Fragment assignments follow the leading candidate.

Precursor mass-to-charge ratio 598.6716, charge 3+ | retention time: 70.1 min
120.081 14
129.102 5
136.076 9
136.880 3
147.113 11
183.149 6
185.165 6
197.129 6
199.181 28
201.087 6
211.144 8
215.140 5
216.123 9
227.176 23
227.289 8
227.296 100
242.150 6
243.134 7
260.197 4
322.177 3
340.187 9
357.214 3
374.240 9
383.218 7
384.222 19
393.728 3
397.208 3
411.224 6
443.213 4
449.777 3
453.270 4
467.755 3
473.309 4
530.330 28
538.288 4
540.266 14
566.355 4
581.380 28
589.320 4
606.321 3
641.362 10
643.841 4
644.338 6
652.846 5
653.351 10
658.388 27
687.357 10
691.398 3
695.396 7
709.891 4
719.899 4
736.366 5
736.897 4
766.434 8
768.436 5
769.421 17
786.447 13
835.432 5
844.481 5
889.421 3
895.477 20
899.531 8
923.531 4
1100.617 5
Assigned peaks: 147.113 = y1 +K, 260.197 = y2 +L, 374.240 = y3 +N, 473.309 = y4 +V, 530.330 = y5 +G, 658.388 = y6 +Q, 786.447 = y7 +Q, 393.728 = y7++, 899.531 = y8 +I, 719.899 = y13++, 227.176 = b2 +LL, 453.270 = b4 +EP, 566.355 = b5 +L, 695.396 = b6 +E, 766.434 = b7 +A, 895.477 = b8 +E, 129.102 = y1-H2O, 357.214 = y3-NH3, 641.362 = y6-NH3, 769.421 = y7-NH3, 606.321 = y11-NH3++, 199.181 = a2, 322.177 = int. LEP-H2O, 340.187 = int. LEP, 384.222 = int. GVNL, 411.224 = int. PLEA, 443.213 = int. LEAE, 540.266 = int. PLEAE, 653.351 = int. PLEAEI
First choice: LLEPLEAEIQQGVNLK
Reliability: 99%
Calculated monoisotopic mass: 1792.9935 Da
Error: -0.3 ppm
Share of listed intensity explained: 50%
Cleavages seen: 14 of 15
Precursor neutral mass: 1792.993 Da

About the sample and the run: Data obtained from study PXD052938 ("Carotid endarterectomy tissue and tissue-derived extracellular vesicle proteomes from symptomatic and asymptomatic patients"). Organism(s): Homo sapiens. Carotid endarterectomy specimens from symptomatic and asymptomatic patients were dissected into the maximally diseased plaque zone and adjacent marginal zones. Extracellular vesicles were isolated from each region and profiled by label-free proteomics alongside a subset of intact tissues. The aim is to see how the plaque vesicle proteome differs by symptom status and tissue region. The protein sample was treated with trypsin for digestion. Instrument used: Orbitrap Exploris 480. Fragmentation used: HCD.